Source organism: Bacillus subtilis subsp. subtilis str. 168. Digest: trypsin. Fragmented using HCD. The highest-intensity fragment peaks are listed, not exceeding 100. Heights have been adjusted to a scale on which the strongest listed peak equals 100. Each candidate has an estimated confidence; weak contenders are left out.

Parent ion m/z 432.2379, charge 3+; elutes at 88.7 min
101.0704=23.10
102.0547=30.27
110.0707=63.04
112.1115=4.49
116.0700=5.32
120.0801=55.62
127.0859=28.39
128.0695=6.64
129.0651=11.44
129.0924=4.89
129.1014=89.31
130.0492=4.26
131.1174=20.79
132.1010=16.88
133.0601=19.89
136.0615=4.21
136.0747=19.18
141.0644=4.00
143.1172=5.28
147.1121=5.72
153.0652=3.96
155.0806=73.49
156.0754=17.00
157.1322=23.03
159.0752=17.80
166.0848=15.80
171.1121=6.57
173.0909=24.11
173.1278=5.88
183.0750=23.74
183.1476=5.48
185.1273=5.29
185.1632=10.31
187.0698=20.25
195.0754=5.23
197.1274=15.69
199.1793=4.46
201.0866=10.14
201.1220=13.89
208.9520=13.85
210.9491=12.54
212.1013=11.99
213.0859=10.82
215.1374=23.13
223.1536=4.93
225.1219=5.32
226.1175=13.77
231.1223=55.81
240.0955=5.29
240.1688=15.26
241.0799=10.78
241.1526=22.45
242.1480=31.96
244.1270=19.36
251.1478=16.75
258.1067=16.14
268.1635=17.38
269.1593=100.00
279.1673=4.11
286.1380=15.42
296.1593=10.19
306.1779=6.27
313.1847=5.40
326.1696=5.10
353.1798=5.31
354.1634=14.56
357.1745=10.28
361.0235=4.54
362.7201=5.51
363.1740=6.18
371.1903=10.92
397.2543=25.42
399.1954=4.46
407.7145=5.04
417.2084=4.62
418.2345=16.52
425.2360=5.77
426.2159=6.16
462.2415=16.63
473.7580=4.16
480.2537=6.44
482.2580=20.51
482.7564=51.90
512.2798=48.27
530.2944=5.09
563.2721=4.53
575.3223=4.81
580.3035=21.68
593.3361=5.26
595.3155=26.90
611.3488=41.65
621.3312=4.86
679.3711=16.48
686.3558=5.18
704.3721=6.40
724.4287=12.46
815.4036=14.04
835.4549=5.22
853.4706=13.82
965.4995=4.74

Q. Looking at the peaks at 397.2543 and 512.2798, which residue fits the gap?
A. It works out to 115.0255, which fits asparagine (N) with deamidation (residue mass 115.0269).

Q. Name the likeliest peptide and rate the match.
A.
1. EALQELVN[Deamidated]KHL [0.99]

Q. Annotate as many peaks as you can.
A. 132.1010 y1, 269.1593 y2, 397.2543 y3, 512.2798 y4, 611.3488 y5, 306.1779 y5^2+, 724.4287 y6, 362.7201 y6^2+, 853.4706 y7, 201.0866 b2, 251.1478 y2-18, 835.4549 y7-18, 418.2345 y7-18^2+, 482.7564 y8-17^2+, 183.0750 b2-18, 296.1593 b3-18, 102.0547 a1, 173.0909 a2, 313.1847 ALQ internal, 353.1798 LQE-18 internal, 371.1903 LQE internal, 480.2537 VN[Deamidated]KH internal, 101.0704 Imm-Q, 110.0707 Imm-H

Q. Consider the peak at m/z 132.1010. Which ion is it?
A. That peak, m/z 132.1010, is y1: the last residue (L), charge 1+.

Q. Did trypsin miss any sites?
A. Missed after K9; count 1.